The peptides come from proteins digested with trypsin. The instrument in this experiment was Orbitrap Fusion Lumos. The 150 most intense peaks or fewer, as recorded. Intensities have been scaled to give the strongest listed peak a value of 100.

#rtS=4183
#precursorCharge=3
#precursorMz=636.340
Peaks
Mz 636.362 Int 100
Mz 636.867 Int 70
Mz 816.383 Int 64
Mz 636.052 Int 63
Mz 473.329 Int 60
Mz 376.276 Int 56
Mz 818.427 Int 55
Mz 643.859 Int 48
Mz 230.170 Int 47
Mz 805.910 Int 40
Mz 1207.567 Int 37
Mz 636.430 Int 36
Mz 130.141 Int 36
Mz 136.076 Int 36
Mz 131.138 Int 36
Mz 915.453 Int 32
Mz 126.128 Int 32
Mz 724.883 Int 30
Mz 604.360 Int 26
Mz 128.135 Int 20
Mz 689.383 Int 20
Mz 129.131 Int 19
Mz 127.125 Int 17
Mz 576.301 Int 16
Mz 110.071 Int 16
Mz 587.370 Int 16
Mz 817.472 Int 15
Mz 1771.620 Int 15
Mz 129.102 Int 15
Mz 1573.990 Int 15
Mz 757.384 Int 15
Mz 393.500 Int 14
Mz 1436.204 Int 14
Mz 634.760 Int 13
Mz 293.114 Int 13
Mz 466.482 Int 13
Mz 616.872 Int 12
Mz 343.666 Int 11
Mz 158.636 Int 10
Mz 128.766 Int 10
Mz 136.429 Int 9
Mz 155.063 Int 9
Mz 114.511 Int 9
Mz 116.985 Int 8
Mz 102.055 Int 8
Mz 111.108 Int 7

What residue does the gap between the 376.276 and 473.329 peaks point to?
For a gap of 97.053, the match is proline (P), with residue mass 97.053.

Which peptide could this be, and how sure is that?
{"DRTQSLDVYELNPK[+229.1629]": "99%"}

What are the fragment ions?
102.055: imm E, 126.128: reporter ion, 127.125: reporter ion, 128.135: reporter ion, 129.131: reporter ion, 130.141: reporter ion, 131.138: reporter ion, 136.076: imm Y, 230.170: cleaved tag, 293.114: int YE, 376.276: y1, 473.329: y2, 587.370: y3, 816.383: b7, 915.453: b8, 1207.567: b10

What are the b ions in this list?
b7, b8 and b10.

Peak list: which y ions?
y1, y2 and y3.